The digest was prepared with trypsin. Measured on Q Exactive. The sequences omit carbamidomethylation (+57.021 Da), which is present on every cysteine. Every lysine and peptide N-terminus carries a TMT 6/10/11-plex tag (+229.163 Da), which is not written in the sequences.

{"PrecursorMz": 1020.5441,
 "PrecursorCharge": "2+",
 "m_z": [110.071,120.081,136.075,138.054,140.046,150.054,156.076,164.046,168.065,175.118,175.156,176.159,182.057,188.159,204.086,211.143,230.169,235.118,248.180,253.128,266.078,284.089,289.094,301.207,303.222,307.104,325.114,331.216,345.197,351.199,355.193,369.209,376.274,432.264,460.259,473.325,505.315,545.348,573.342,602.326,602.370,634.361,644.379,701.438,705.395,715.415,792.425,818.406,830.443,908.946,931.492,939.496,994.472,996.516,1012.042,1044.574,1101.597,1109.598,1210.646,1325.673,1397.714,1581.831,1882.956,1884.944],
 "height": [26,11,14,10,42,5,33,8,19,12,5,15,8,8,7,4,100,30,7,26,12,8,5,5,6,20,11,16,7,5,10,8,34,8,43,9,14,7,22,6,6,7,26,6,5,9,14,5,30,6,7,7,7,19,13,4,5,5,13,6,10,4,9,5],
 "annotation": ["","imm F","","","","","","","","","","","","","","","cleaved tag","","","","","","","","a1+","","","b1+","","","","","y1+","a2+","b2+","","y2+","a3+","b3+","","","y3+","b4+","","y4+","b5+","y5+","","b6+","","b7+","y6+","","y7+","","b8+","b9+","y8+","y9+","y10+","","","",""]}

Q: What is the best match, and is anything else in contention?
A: TELAADTLGFSAEEK (99%)

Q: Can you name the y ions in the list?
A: y1, y2, y3, y4, y5, y6, y7, y8, y9 and y10.

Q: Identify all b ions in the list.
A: b1, b2, b3, b4, b5, b6, b7, b8 and b9.